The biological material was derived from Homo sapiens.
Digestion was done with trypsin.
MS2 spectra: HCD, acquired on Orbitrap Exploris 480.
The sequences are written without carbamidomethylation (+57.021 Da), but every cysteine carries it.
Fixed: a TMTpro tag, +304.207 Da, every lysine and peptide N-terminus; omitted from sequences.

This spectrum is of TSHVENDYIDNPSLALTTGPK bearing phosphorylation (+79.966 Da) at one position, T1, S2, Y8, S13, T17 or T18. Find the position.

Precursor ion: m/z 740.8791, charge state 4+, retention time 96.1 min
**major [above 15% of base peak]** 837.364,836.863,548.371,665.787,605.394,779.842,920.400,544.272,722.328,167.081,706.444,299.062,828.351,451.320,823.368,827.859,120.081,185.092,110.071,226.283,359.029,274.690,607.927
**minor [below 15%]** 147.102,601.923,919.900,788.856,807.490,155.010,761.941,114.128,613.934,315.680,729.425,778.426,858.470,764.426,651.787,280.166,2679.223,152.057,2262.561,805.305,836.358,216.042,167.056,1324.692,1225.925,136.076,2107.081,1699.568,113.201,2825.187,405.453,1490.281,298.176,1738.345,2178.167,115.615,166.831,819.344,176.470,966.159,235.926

TSHVENDY(ph)IDNPSLALTTGPK, with Y8 as the site. Agreement with b8^2 at 665.787, b10^2 at 779.842 and b11^2 at 836.863 is found for Y8 but not for S13. The fragment evidence, b3^2 at 315.680, b7^2 at 544.272 and b4 at 729.425, agrees with Y8 but not with S2. There is a fit between b3^2 at 315.680, b7^2 at 544.272 and b4 at 729.425 and Y8, and none between b3^2 at 315.680, b7^2 at 544.272 and b4 at 729.425 and T1.

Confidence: almost certain
Peak annotations: 110.071 immonium H | 136.076 immonium Y | 167.081 int(PS-18) | 185.092 int(PS) | 216.042 immonium Y(ph) | 274.690 y2^2 | 280.166 int(PSL-18) | 298.176 int(PSL) | 315.680 b3^2 | 451.320 y1 | 544.272 b7^2 | 548.371 y2 | 605.394 y3 | 665.787 b8^2 | 706.444 y4 | 722.328 b9^2 | 729.425 b4 | 779.842 b10^2 | 807.490 y5 | 827.859 b11-18^2 | 828.351 b11-17^2 | 836.863 b11^2 | 837.364 b11^2 isotope | 858.470 b5 | 919.900 b13-18^2 | 920.400 b13-17^2